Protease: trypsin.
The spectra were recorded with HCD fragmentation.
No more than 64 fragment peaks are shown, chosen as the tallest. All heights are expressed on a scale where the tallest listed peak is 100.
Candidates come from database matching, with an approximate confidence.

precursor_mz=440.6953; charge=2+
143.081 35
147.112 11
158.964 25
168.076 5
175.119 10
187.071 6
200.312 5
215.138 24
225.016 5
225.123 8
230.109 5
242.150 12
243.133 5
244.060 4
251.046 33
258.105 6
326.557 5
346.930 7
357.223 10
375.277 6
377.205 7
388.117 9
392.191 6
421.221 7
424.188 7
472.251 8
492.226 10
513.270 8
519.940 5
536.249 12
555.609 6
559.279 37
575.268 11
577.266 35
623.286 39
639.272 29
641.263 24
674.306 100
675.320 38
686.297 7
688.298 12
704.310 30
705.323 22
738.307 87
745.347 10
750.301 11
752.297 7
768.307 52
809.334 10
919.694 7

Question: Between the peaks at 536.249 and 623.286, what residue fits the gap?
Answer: They sit 87.037 apart, and that matches serine (S) (residue mass 87.032).

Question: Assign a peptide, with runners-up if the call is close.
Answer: AADSDM[Oxidation]VR, 99%

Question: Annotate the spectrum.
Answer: y1 +R 175.119, y3 +M[Oxidation]V 421.221, y4 +D 536.249, y5 +S 623.286, y6 +D 738.307, y7 +A 809.334, b2 +AA 143.081, b3 +D 258.105, y3-CH4SO 357.223, y4-CH4SO 472.251, y5-CH4SO 559.279, y6-CH4SO 674.306, y7-CH4SO 745.347, a3 230.109

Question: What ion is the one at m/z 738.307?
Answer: Assignment for m/z 738.307: y6, i.e. the last 6 residues (DSDMVR), charge 1+.

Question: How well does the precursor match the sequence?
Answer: The mass error is +0.5 ppm, as the calculated m/z is 440.6951.